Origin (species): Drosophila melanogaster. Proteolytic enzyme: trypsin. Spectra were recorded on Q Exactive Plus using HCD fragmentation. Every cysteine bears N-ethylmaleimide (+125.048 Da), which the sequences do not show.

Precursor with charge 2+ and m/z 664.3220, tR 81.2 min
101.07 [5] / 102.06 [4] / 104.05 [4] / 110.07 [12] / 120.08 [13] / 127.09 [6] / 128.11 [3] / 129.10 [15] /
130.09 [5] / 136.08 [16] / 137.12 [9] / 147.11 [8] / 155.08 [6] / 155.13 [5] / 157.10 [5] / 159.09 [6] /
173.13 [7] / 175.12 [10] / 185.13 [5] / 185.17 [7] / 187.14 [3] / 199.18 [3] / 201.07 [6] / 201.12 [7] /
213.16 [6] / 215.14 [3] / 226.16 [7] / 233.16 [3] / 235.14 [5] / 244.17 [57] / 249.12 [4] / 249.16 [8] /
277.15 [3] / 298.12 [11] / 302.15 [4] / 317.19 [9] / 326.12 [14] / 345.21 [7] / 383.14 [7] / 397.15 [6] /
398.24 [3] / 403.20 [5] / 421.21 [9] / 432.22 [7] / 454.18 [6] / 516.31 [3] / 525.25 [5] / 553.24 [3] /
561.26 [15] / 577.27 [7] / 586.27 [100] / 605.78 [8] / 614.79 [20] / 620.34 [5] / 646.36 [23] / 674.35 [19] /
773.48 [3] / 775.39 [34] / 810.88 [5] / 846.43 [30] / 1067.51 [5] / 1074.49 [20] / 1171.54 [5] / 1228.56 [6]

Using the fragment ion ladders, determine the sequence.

The precursor m/z of 664.3220 at charge 2+ translates to a neutral mass of 1326.629 Da.

y ions in order from the C-terminus, measured from water plus a proton (19.018):
y1 175.12: +156.10 = R
y3 317.19: +142.07 = perhaps A + A
y4 432.22: +115.03 = D
y5 561.26: +129.04 = E
y6 674.35: +113.09 = L/I
y7 775.39: +101.04 = T
y8 846.43: +71.04 = A
y9 1074.49: +228.06 = C(+125.05)
y10 1171.54: +97.05 = P
y11 1228.56: +57.02 = G
Final y -> MH+: 99.08 = V

Start at 1.007 (a proton) and follow the b series from the N-terminus:
b? 157.10: +156.09 = maybe R, or G + V; order not shown
b? 553.24: +396.14 = a gap (residues unknown)

Sequence with mass gaps: VGPCATLED[142.07 Da]R. Mass does not tell L from I, so L stands for either.

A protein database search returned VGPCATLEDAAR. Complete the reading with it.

AA weighs 142.074, for the gap of 142.07.
Its calculated mass is 1326.624 Da, and the precursor gives 1326.629.

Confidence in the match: 99%
Matched peaks:
E immonium: 102.06
internal GP-CO: 127.09
a2: 129.10
internal GP: 155.08
b2: 157.10
y1: 175.12
internal TL-CO: 187.14
internal TL: 215.14
a3: 226.16
internal PC-CO: 298.12
y3: 317.19
internal PC: 326.12
internal GPC: 383.14
internal PCA: 397.15
y4: 432.22
internal GPCA: 454.18
a5: 525.25
b5: 553.24
y5: 561.26
y10-H2O^2+: 577.27
y10^2+: 586.27
y11-H2O^2+: 605.78
y11^2+: 614.79
y6: 674.35
y7: 775.39
y8: 846.43
y9: 1074.49
y10: 1171.54
y11: 1228.56